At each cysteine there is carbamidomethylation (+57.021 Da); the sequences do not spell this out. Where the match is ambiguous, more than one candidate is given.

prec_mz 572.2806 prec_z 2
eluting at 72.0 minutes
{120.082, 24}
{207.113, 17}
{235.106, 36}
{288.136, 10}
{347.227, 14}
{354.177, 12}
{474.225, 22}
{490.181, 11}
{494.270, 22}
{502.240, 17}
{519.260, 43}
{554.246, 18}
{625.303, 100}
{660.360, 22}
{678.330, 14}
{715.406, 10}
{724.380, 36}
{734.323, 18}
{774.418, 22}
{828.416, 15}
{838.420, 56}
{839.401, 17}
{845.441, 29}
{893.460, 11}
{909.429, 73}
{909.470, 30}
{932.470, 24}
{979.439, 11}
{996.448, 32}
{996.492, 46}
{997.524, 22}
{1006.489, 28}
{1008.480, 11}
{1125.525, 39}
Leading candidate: FSANVMM(+15.99)SLK
Estimated probability: 98%
Modifications: oxidation on M7
Theoretical neutral mass: 1142.5464 Da
Intensity explained: 54%
From protein: VIT domain-containing protein (D915_010177, A0A4E0QVP0)
Order not fixed by the main ion series: S8-K10
What each peak is: 120.082 is immonium F, 207.113 is a2, 235.106 is b2, 288.136 is b3-H2O, 347.227 is y3, 354.177 is y6-NH3(2+), 494.270 is y4, 502.240 is b5-NH3, 519.260 is b5, 625.303 is y5, 724.380 is y6, 774.418 is y7-CH4SO, 838.420 is y7, 909.470 is y8, 979.439 is b9-H2O, 996.492 is y9

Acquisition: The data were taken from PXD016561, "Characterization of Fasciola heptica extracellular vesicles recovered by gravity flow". The sample originates from Fasciola hepatica. The peptides come from proteins digested with trypsin.